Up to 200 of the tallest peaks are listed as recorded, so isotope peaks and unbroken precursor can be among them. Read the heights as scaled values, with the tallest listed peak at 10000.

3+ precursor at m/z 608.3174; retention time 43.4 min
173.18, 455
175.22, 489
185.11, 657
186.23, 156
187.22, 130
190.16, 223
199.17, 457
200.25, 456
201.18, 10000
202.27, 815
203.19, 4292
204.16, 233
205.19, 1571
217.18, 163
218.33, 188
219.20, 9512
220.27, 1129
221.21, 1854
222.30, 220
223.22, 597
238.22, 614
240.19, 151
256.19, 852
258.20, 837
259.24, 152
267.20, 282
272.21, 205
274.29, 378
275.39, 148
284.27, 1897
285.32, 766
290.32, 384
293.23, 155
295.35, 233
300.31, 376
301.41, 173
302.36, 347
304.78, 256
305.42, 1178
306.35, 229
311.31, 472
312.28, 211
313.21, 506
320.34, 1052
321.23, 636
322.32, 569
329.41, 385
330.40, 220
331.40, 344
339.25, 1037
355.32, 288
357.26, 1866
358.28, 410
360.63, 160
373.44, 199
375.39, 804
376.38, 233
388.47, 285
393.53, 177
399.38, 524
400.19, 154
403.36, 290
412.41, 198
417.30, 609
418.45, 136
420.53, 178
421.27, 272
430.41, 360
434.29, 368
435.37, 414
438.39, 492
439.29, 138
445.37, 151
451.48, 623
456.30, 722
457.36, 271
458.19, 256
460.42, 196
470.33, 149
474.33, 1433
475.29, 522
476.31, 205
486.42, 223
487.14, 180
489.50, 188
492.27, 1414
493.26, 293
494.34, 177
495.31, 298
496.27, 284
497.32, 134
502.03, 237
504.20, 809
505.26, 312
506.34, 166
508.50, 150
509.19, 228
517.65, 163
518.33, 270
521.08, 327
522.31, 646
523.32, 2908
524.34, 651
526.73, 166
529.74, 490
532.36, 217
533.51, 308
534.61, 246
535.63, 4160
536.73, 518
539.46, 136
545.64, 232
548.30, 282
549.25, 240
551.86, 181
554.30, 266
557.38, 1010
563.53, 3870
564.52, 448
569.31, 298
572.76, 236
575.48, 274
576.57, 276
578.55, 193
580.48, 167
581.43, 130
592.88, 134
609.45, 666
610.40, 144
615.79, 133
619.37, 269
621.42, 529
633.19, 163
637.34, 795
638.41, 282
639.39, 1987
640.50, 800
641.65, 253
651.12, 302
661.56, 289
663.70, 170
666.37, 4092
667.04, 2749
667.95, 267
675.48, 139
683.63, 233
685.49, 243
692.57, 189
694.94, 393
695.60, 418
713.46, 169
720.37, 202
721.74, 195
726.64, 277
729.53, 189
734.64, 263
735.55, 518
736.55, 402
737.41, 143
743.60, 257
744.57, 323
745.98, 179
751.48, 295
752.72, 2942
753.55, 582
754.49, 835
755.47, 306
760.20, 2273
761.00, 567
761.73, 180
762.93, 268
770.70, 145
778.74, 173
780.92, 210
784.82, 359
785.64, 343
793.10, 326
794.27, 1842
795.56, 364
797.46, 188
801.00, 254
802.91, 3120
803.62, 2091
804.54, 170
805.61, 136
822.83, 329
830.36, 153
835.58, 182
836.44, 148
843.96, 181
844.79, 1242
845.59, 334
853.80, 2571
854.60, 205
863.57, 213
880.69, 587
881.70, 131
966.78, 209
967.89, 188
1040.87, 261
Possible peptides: {"(+304.21)-W(+31.99)NK(+304.21)DFGDTTV": "90%"}
Mass error: -3.0 ppm | Matched intensity: 37% | Bond coverage: 8 of 9 | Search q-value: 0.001 | Stretches of unproven order: G6-D7
Annotation: {"201.18": "y2-H2O", "219.20": "y2", "320.34": "y3", "492.27": "y5", "493.26": "y5 M+1", "495.31": "a1", "523.32": "b1", "524.34": "b1 M+1", "535.63": "b3(2+)", "637.34": "b2", "638.41": "b2 M+1", "639.39": "y6", "640.50": "y6 M+1", "666.37": "b5(2+)", "752.72": "b7(2+)", "754.49": "y7", "755.47": "y7 M+1", "802.91": "b8(2+)", "853.80": "b9(2+)"}

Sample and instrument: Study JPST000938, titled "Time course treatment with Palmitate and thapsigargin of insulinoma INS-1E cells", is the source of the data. The biological source of the sample is Rattus rattus. Sample details: material: INS-1E insulinoma cells; strain: INS-1E. Proteolysis was carried out with trypsin. The fragmentation method was CID, and the measurements were made on LTQ Orbitrap Velos. MS2 resolution: low (0.5 m/z tolerance).